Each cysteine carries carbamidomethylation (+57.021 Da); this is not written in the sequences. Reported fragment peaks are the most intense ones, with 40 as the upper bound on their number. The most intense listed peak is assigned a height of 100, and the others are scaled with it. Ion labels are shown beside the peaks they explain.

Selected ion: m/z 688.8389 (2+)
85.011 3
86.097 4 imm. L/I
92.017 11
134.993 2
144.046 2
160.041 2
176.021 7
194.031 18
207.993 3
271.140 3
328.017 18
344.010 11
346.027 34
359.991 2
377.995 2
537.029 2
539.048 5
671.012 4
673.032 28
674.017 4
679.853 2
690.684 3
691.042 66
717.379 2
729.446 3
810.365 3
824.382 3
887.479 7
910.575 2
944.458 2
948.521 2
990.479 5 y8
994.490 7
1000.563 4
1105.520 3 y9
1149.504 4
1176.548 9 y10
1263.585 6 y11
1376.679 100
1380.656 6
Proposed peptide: ISADGEEQITWK
Match confidence: high, 90%
Modified residues: none
Formula: C60H93N15O22
Calculated monoisotopic mass: 1375.6620 Da
Mass error: +0.9 ppm
Matched intensity: 7%
Bonds covered: 4 of 11
Stretches of unproven order: G5-K12

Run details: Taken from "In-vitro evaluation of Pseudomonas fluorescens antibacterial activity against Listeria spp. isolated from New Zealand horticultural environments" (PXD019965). Species of origin: Pseudomonas fluorescens. Cultures grown 24 h in BHI broth, pelleted; whole-cell lysates urea-denatured, cysteines alkylated with iodoacetamide, trypsin digested; nanoLC-MS/MS on TripleTOF 6600 with information-dependent acquisition, ProteinPilot search against UniProt P. fluorescens. Conditions of this sample: material: cells; medium: BHI broth; time: 24 h growth; extract: whole-cell lysate, tryptic digest. The sample was digested using trypsin. Instrument = TripleTOF 6600.